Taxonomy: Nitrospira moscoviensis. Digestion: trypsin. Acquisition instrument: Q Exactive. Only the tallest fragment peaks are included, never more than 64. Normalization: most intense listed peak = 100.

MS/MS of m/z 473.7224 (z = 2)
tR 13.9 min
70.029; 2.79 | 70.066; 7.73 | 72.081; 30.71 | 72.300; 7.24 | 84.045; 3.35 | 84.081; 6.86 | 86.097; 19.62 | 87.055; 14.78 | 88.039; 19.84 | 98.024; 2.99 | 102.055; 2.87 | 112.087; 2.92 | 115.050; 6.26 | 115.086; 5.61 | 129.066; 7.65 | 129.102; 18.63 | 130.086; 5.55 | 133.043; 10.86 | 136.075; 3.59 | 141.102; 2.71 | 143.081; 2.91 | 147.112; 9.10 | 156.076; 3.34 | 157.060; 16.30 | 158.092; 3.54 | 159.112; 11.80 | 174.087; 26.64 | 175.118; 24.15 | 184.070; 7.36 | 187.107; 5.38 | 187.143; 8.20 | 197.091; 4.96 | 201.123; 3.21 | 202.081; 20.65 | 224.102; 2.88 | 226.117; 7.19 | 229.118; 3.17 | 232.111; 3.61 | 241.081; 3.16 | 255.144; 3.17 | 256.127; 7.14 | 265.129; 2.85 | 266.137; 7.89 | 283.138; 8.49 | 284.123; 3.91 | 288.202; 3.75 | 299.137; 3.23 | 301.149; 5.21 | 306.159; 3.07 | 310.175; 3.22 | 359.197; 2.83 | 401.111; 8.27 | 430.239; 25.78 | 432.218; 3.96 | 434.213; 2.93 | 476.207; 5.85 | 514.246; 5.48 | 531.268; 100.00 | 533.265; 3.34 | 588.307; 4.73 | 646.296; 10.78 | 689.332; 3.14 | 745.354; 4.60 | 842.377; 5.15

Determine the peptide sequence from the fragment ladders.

From precursor m/z 473.7224 and charge 2+, the neutral mass comes to 945.430 Da.

With water plus a proton (19.018) as the starting point, the y ladder from the C-terminus reads:
y1 175.118: +156.100 = R
y2 306.159: +131.041 = M
y3 434.213: +128.054 = Q
y4 531.268: +97.055 = P
y5 646.296: +115.028 = D
y6 745.354: +99.058 = V
Whole peptide (MH+) minus the last y ion: 201.08 = tentatively N + S, order unknown

From the N-terminus, the b series, with one proton (1.007) as its origin:
b2 202.081: +201.074 = tentatively N + S, order unknown
b3 301.149: +99.068 = V

These singly charged ions give only part of the sequence: (201.074 Da)VDPQMR.

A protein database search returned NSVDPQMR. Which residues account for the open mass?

NS weighs 201.075, for the gap of 201.074.
The whole peptide comes to 945.434 Da, against 945.430 measured.

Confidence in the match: firm, 99%
Fragment assignments: imm. P 70.07, imm. V 72.08, imm. Q-NH3 84.05, a1 87.06, imm. D 88.04, imm. R-NH3 112.09, y1-NH3 158.09, int. SV-CO 159.11, a2 174.09, y1 175.12, b2-H2O 184.07, int. SV 187.11, b2 202.08, int. PQ 226.12, y4 2+ 266.14, b3-H2O 283.14, b3-NH3 284.12, b3 301.15, y2 306.16, y3 434.21, y4-NH3 514.25, y4 531.27, y5 646.30, y6 745.35